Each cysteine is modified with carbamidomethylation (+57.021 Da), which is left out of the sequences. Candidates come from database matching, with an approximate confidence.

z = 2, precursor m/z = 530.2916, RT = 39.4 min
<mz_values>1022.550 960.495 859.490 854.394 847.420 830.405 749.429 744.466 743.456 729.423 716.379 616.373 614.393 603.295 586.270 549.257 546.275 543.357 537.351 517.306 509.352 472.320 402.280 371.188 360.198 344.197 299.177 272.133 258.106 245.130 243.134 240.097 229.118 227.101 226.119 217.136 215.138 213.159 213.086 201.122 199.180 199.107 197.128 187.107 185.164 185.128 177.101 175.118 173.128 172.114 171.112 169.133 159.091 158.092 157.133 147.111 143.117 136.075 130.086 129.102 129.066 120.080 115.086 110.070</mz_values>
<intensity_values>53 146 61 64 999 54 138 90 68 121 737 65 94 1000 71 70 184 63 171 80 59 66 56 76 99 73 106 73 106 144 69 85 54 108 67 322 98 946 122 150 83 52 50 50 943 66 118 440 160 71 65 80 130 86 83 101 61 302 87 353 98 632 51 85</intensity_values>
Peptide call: VLMLGWANR
Certainty: secure
Alternative assignments: none in contention
Modifications: none | Formula: C48H78N14O11S | Calculated monoisotopic mass: 1058.5695 Da | Intensity explained: 57% | Bonds covered: 7 of 8 | Observed mass: 1058.569 Da
Ion assignments: 143.117 [int LG-CO], 158.092 [y1-NH3], 159.091 [imm. W], 171.112 [int LG], 175.118 [y1], 185.164 [a2], 213.159 [b2], 217.136 [int LM-CO], 245.130 [int LM], 272.133 [y2-NH3], 344.197 [b3], 360.198 [y3], 546.275 [y4], 586.270 [y5-NH3], 603.295 [y5], 716.379 [y6], 847.420 [y7], 960.495 [y8]
Further peaks fit a co-eluting peptide: EQIIFPEIEYDKVDKVR/4 at m/z 531.04, with 258.106 [b2], 371.188 [b3], 402.280 [y3], 517.306 [y4], 616.373 [y5], 744.466 [y6], 859.490 [y7], 1022.550 [y8]

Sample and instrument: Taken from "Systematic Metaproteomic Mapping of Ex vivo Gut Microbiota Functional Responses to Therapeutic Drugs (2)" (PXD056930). The sample: organism: human gut metagenome; material: feces (ex vivo cultured gut microbiota). The peptides result from digestion with trypsin. Instrument: Orbitrap Exploris 480; fragmentation: HCD.